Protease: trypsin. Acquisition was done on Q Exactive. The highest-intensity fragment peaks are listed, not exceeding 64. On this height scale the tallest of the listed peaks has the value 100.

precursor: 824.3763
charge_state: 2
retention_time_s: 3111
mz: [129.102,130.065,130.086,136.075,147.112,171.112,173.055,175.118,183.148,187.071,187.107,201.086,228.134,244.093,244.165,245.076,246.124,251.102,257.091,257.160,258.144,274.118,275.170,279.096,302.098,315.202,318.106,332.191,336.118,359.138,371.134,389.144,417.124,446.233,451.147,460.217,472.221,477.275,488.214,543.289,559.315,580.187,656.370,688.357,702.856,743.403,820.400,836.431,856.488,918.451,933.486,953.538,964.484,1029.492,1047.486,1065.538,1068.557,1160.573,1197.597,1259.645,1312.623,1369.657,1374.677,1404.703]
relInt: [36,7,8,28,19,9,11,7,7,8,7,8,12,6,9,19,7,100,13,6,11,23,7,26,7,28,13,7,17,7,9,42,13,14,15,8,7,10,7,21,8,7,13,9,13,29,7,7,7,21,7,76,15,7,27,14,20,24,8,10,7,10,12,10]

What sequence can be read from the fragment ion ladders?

The precursor sits at m/z 824.3763 with charge 2+, so the neutral mass is 1646.738 Da.

Start at 19.018 (water plus a proton) and follow the y series from the C-terminus:
y1 147.112: +128.094 = K
y3 315.202: +168.090 = a gap that fits A + P (order open)
y5 543.289: +228.087 = a gap that fits M + P, or N + N (order open)
y6 656.370: +113.081 = L/I
y7 743.403: +87.033 = S
y8 856.488: +113.085 = L/I
y9 953.538: +97.050 = P
y10 1068.557: +115.019 = D
y11 1197.597: +129.040 = E
y12 1312.623: +115.026 = D
y13 1369.657: +57.034 = G
Last y ion to whole peptide (MH+): 278.09 = a gap that fits D + Y, or M + M(+15.99) (order open)

From a start of one proton (1.007), the b ions read from the N-terminal end:
b2 279.096: +278.089 = a gap that fits D + Y, or M + M(+15.99) (order open)
b3 336.118: +57.022 = G
b4 451.147: +115.029 = D
b5 580.187: +129.040 = E

These singly charged ions give only part of the sequence: {278.089}GDEDPLSL{228.087}{168.090}K. L is written for L/I.

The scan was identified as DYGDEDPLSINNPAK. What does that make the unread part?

278.089 Da is DY, whose residues add up to 278.090.
228.087 Da is NN, whose residues add up to 228.086.
168.090 Da is PA, whose residues add up to 168.090.
Calculated mass 1646.742 Da; observed 1646.738 Da.

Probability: 99%
Explained peaks:
- 129.102: y1-H2O
- 130.086: y1-NH3
- 136.075: immonium Y
- 147.112: y1
- 173.055: int GD
- 228.134: int IN
- 245.076: int DE
- 251.102: a2
- 279.096: b2
- 302.098: int GDE
- 315.202: y3
- 318.106: b3-H2O
- 336.118: b3
- 417.124: int GDED
- 451.147: b4
- 477.275: y9 2+
- 543.289: y5
- 580.187: b5
- 656.370: y6
- 743.403: y7
- 856.488: y8
- 953.538: y9
- 1068.557: y10
- 1197.597: y11
- 1312.623: y12
- 1369.657: y13